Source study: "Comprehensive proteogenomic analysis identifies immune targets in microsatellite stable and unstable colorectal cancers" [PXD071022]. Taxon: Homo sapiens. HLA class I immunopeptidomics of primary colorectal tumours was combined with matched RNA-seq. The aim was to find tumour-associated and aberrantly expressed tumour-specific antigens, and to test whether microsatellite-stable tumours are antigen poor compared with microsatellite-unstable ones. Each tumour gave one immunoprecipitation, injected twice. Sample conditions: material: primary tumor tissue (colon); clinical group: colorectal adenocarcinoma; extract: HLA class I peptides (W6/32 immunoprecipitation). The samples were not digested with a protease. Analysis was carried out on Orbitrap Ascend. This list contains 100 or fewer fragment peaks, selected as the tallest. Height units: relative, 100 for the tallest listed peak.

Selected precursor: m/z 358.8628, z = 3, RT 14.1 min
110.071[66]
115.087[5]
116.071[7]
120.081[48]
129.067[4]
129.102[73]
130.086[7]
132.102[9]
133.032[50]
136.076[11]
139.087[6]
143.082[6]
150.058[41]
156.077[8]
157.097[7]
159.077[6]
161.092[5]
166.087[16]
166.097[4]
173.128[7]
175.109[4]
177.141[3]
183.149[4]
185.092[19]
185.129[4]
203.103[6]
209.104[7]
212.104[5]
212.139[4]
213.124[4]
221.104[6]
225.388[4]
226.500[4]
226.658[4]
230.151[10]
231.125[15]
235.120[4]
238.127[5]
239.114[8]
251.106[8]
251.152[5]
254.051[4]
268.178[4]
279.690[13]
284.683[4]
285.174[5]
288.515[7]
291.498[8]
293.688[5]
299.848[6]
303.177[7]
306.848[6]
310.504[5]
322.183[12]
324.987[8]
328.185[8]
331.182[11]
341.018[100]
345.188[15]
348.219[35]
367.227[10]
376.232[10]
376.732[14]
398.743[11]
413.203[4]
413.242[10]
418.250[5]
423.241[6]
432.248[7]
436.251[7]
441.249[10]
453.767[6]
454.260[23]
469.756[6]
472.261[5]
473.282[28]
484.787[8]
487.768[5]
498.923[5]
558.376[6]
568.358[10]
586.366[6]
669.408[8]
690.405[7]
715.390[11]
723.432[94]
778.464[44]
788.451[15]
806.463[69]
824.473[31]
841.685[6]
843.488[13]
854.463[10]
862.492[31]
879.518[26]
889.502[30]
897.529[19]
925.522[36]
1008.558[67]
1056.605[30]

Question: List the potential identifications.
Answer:
  STRKIHTTM | very high, 99%

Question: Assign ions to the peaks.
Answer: [(110.07, "H immonium"), (150.06, "y1"), (161.09, "a2"), (251.11, "y2"), (284.68, "b5-H2O++"), (285.17, "b5-NH3++"), (293.69, "b5++"), (345.19, "b3"), (454.26, "b8-H2O++"), (473.28, "b4"), (558.38, "a5"), (568.36, "b5-H2O"), (586.37, "b5"), (723.43, "b6"), (806.46, "b7-H2O"), (824.47, "b7"), (897.53, "a8"), (925.52, "b8")]

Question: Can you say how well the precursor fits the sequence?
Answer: The m/z should be 358.8623 in theory, so the error is +1.3 ppm.

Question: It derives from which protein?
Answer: Nucleolar protein 6 (NOL6, Q9H6R4), residues 361 to 369.

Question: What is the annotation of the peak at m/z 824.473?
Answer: That peak, m/z 824.473, is b7: the first 7 residues (STRKIHT), charge 1+.